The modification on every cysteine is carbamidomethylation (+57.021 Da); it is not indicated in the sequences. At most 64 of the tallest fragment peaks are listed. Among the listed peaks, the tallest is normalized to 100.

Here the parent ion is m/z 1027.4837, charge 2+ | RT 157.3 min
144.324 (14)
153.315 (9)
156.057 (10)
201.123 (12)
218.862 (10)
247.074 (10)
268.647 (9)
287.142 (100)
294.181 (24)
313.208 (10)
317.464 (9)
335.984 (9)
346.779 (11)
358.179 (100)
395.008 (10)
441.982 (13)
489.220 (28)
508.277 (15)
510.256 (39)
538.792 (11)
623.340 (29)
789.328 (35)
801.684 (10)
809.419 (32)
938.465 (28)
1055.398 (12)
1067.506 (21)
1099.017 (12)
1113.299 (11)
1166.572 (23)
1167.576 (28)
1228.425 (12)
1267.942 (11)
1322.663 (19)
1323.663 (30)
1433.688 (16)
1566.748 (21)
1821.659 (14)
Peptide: (ac)-MLAMDQGVVEEWLSEFK, confident
Molecular formula: C92H140N20O29S2 | Theoretical neutral mass: 2052.9537 Da | Precursor error: -0.4 ppm | Share of listed intensity explained: 70% | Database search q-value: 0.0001 | From protein: Hyccin PI4KA lipid kinase complex subunit 1 (HYCC1, A0A671WG72) | Location: 1-17 | Protein's organism: Sparus aurata
Ion assignments: 201.123 is internal-LS; 247.074 is internal-MD; 287.142 is b2; 294.181 is y2; 358.179 is b3; 489.220 is b4; 510.256 is y4; 623.340 is y5; 789.328 is b7; 809.419 is y6; 938.465 is y7; 1067.506 is y8; 1166.572 is y9; 1167.576 is y9 M+1; 1322.663 is y11; 1323.663 is y11 M+1; 1433.688 is y12-NH3

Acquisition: Organism: Sparus aurata. Recorded for this sample: material: skin mucus; treatment: hypoxia. The digest was prepared with trypsin. Spectra from Q Exactive.